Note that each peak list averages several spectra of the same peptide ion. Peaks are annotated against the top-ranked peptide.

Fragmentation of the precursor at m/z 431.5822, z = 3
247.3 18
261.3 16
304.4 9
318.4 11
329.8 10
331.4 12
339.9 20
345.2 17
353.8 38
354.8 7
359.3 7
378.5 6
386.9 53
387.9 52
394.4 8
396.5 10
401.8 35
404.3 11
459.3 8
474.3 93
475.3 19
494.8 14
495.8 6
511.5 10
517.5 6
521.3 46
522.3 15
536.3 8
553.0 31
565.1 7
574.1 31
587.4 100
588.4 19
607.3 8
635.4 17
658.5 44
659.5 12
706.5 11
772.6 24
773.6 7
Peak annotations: 587.4 y5, 474.3 y4, 386.9 y7^2, 521.3 b6, 658.5 y6, 353.8 b8^2, 574.1 b12^2, 772.6 y7, 475.3 y4 iso1, 588.4 y5 iso1, 635.4 b7, 261.3 b6^2, 522.3 b6 iso1, 659.5 y6 iso1, 318.4 b7^2, 404.3 b5-H2O, 706.5 b8, 329.8 y6^2, 565.1 b12-H2O^2, 359.3 y3, 773.6 y7 iso1, 517.5 b11^2
Top hit: GHAGVVNALDVLK
Assignment confidence: 99%
Mods: none
Matched intensity: 68%
Bonds covered: 7 of 12

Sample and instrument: Source organism: Schizosaccharomyces pombe. MS/MS fragmentation: CID. Fragment tolerance: 0.5 m/z.